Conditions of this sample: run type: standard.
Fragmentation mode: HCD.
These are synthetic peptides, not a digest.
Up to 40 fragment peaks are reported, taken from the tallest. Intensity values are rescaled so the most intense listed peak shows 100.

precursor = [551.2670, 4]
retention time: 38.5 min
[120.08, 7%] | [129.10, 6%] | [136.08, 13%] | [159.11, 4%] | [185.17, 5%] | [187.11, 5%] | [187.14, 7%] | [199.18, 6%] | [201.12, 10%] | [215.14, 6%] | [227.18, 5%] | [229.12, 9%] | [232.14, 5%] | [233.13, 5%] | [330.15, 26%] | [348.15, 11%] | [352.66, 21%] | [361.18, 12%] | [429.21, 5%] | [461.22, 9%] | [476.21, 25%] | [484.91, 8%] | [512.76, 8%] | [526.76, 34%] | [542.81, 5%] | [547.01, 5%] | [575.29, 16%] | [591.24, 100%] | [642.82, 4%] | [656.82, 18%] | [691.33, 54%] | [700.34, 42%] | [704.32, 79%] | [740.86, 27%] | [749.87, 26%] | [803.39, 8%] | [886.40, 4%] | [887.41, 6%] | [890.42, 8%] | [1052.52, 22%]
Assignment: TSKPHSDWIPYSVLDDEGR - 0.99
Molecular formula: C97H144N26O33; Error: -0.0 ppm; Explained intensity: 86%
Peak assignments:
136.08 → imm. Y
159.11 → int. SV-28
187.11 → int. SV
201.12 → int. LD-28
229.12 → int. LD
232.14 → y2
330.15 → int. PYS-18
348.15 → int. PYS
352.66 → y6^2
361.18 → y3
476.21 → y4
526.76 → b9^2
547.01 → precursor-17^4
575.29 → b10^2
591.24 → y5
656.82 → b11^2
691.33 → b12-18^2
700.34 → b12^2
704.32 → y6
740.86 → b13-18^2
749.87 → b13^2
803.39 → y7
886.40 → y15-17^2
890.42 → y8
1052.52 → b9